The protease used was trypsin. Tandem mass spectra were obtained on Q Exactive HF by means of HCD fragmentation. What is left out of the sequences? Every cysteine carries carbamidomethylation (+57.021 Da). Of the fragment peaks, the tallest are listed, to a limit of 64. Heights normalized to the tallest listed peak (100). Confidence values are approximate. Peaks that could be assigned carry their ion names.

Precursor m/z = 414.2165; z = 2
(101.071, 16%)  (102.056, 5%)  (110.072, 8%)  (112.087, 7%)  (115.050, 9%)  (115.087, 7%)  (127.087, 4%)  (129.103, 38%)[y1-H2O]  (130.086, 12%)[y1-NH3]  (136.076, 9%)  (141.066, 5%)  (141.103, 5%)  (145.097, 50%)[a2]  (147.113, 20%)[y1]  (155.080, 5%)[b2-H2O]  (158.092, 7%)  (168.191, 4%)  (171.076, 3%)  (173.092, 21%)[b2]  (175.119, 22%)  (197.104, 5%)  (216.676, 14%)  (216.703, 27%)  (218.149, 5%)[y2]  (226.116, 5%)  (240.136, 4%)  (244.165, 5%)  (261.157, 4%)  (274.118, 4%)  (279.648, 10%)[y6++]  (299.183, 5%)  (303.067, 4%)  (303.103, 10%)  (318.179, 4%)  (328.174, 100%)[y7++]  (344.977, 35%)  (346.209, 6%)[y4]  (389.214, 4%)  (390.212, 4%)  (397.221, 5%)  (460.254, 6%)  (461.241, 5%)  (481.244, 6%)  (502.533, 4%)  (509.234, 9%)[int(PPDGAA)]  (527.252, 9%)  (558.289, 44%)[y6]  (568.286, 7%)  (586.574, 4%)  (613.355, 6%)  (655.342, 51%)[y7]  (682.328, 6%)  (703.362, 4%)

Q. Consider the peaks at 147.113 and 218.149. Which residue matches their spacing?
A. The gap equals 71.036 and corresponds to alanine (A), which has a residue mass of 71.037.

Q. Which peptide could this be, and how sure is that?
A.
1. TAPPDGAAK	very high, 99%

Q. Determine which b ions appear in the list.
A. b2.

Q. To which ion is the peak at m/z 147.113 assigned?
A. m/z 147.113, ion y1, the last residue (K), charge 1+.

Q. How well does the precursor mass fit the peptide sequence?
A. Expected m/z 414.2165; deviation 0.0 ppm.

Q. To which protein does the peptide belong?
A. G protein-regulated inducer of neurite outgrowth 1 (GPRIN1, Q7Z2K8), residues 973 to 981.